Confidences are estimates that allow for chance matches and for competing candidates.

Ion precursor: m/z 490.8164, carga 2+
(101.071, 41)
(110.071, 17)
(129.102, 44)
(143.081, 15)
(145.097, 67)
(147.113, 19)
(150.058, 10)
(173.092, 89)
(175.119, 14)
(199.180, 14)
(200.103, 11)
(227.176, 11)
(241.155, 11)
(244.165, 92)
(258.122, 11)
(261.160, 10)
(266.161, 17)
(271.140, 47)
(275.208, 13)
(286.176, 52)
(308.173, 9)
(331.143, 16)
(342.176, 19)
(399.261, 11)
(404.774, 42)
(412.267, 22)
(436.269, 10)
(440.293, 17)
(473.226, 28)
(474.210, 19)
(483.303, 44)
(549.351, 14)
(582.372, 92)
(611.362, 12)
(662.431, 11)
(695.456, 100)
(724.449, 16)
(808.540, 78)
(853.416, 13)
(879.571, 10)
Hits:
* TALLVAHKK (99%)
PTMs: none
Elemental formula: C45H81N13O11
Calculated mass: 979.6179 Da
Precursor error: +0.4 ppm
Intensity explained: 65%
Bonds covered: 8 of 8
Protein match: DNA primase (dnaG, B2UM01)
Species: Akkermansia muciniphila
Precursor neutral mass: 979.618 Da
Order taken from the database: none
What each peak is: y6 (695.456), y5 (582.372), b2 (173.092), y7 (808.540), a2 (145.097), b3 (286.176), y4 (483.303), y1-H2O (129.102), y7++ (404.774), y3 (412.267), y1 (147.113), imm H (110.071), y8++ (440.293), int(HK) (266.161), int(LL-CO) (199.180), y2 (275.208), b4 (399.261), int(LL) (227.176), int(VAHK) (436.269), y8 (879.571), int(VAH) (308.173)

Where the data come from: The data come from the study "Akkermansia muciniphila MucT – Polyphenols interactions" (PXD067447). The sample was sourced from Akkermansia muciniphila ATCC BAA-835. Sample details: strain: MucT (ATCC BAA-835); material: cells; medium: basal medium; treatment: vehicle control; time: 21 h. Protein cleavage by trypsin. Fragmentation: HCD; instrument: Orbitrap Exploris 480.